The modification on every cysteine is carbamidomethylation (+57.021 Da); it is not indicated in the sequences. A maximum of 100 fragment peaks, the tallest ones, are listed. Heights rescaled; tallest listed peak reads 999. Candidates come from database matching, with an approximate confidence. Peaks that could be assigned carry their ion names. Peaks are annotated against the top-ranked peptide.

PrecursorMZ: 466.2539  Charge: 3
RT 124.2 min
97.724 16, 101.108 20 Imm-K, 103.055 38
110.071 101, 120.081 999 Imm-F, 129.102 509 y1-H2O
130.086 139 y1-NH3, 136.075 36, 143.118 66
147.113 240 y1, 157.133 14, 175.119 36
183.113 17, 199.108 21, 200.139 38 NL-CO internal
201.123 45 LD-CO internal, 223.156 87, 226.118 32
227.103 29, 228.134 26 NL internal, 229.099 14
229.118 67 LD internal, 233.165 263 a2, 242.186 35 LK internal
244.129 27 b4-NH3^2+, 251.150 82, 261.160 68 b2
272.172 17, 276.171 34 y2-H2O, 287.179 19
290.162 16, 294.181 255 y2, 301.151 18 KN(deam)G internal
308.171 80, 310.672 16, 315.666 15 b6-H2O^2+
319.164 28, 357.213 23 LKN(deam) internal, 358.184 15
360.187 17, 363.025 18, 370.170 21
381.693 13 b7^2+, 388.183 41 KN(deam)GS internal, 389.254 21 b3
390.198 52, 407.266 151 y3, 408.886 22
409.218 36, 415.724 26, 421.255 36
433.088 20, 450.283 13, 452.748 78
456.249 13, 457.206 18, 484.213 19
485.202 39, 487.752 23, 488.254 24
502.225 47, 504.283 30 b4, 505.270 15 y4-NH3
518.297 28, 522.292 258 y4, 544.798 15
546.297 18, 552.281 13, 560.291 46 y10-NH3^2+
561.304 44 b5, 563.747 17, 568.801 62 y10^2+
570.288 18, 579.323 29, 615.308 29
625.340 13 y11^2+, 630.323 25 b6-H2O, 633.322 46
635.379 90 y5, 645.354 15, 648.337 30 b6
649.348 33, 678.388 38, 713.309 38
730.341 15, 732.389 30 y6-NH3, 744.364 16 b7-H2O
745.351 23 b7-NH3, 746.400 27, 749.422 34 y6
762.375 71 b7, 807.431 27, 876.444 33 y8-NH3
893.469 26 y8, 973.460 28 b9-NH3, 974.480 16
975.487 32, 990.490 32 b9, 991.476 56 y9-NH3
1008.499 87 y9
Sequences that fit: {"FLKN(deam)GSNLDLFK": 0.98}
Formula: C65H101N15O19
Calculated monoisotopic mass: 1395.7398 Da
Precursor mass error: +0.0 ppm
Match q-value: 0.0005
Source protein: Probable malate:quinone oxidoreductase 2 (mqo2, P65424)
Position in protein: 327-338
Species: Staphylococcus aureus

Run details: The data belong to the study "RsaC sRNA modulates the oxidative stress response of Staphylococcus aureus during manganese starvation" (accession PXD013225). Sampled organism(s): Staphylococcus aureus. The protein sample was treated with trypsin for digestion.